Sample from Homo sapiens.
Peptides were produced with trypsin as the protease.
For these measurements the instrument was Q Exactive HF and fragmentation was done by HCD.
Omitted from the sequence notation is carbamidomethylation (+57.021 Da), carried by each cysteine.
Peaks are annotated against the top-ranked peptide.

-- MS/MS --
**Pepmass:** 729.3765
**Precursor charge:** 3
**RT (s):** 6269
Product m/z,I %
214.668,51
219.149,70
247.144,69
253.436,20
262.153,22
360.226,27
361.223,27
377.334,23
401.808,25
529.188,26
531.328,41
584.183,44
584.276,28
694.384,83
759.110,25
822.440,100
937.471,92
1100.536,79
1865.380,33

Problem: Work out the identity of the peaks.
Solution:
262.153	y2+
361.223	y3+
531.328	y4+
694.384	y5+
822.440	y7+
937.471	y8+
1100.536	y9+
247.144	b2+
360.226	b3+
219.149	a2+

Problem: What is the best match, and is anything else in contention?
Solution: VFLLGEEVAQYDGAYK[Acetyl]VSR (confidence 0.99)

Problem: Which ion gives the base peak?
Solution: m/z 822.440 represents y7+, namely the last 7 residues (GAYKVSR), charge 1+.

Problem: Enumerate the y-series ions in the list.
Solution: y2, y3, y4, y5, y7, y8 and y9.

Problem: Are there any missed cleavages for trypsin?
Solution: The peptide contains none.